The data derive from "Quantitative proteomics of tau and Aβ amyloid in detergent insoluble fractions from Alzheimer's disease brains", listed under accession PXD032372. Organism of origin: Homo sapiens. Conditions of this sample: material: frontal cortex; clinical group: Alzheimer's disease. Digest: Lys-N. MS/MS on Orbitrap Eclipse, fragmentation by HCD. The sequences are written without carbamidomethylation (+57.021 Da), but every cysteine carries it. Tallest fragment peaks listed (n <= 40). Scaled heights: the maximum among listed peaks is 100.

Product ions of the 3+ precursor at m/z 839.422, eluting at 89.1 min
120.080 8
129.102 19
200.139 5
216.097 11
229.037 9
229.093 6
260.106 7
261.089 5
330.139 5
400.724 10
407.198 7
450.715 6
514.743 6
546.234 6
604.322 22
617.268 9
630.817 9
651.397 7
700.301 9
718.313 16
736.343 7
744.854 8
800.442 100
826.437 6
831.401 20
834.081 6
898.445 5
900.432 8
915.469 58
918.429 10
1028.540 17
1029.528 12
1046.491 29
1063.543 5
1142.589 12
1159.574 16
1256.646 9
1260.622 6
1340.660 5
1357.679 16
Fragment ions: y5 (604.322); y7 +PV (800.442); y7++ (400.724); y8 +D (915.469); y9 +I (1028.540); y10 +N (1142.589); y11 +N (1256.646); y12 +T (1357.679); b2 +KA (200.139); b5 +CAD (546.234); b6 +A (617.268); b7 +T (718.313); b8 +L (831.401); b9 +S (918.429); b10 +Q (1046.491); b11 +I (1159.574); b12 +T (1260.622); b12++ (630.817); b14++ +NN (744.854); b20++ (1063.543); y2-H2O (260.106); y2-NH3 (261.089); y8-NH3 (898.445); y12-NH3 (1340.660); b7-H2O (700.301); b8-H2O++ (407.198); b9-H2O (900.432); b9-H2O++ (450.715); b10-H2O++ (514.743); b14-NH3++ (736.343); int. SQ (216.097); int. NN (229.093); int. TNN (330.139)
Call: KACADATLSQITNNIDPVGRIQM
Chance of being right: 0.99
Matched intensity: 87%
Bonds covered: 15 of 22
Protein: Guanine nucleotide-binding protein G(I)/G(S)/G(T) subunit beta-1 (GNB1, P62873)
Protein's organism: Homo sapiens
Measured neutral mass: 2515.244 Da
Specificity: one end was not made by the enzyme